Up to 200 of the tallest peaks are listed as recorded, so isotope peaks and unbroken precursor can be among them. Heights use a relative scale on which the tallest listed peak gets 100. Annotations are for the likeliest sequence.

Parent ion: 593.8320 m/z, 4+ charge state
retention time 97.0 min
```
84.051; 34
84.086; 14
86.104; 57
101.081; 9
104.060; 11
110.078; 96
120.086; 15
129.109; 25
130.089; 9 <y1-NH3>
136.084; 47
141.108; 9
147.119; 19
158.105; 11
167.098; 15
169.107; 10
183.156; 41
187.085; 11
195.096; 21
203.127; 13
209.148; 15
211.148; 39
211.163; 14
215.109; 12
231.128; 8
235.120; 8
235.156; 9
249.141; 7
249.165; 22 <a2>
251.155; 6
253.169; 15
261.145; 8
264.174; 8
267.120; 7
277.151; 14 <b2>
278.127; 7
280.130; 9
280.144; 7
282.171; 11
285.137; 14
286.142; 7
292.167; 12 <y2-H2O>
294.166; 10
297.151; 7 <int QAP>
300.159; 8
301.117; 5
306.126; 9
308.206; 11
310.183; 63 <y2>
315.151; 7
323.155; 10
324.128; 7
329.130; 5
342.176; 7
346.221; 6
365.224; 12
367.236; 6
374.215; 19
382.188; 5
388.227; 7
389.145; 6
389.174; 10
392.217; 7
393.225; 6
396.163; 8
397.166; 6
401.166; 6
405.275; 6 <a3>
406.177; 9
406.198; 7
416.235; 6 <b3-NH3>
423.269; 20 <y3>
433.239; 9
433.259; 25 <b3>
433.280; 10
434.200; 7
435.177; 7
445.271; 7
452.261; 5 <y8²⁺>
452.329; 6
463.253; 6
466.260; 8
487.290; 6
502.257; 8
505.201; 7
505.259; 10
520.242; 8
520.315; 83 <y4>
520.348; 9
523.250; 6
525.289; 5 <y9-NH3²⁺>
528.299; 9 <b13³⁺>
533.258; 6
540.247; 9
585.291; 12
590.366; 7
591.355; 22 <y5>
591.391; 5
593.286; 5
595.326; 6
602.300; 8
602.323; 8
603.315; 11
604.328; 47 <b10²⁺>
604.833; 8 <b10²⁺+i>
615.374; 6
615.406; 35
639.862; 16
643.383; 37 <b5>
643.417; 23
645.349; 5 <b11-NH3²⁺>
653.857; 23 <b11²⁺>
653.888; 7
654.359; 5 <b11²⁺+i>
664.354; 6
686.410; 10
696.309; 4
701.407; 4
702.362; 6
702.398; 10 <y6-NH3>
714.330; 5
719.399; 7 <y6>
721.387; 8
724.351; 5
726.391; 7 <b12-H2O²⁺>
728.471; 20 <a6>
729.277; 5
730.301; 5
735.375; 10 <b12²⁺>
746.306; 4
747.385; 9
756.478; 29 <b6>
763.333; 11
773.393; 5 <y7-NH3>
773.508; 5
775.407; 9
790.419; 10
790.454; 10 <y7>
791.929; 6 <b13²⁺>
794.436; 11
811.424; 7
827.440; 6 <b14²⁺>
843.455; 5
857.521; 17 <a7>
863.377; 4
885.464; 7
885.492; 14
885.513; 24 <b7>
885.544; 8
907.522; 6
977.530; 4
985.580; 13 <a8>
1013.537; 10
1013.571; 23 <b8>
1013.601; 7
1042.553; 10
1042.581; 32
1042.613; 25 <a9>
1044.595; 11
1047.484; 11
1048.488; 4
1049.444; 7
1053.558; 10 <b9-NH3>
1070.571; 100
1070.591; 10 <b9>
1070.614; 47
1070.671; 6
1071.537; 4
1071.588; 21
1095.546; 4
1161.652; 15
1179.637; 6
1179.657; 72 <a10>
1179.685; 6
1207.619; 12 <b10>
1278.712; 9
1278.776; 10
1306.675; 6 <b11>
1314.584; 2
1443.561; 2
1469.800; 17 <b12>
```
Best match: YLRPLIEQGHVYIAQAPLYK
Probability: 0.99
PTMs: none
Chemical formula: C113H174N28O28
Mass error: -2.7 ppm
Backbone bonds with an ion: 16 of 19
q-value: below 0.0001
Protein match: DNA gyrase subunit B (gyrB, P55992)
Protein positions: 514-533
Protein's organism: Helicobacter pylori
Neutral mass: 2371.299 Da
Residues whose order the peaks leave open: Y1-L2, P4-L5, Y19-K20

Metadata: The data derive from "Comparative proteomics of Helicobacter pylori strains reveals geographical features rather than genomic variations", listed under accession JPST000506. Experimental condition: organism: Helicobacter pylori. enzyme=trypsin.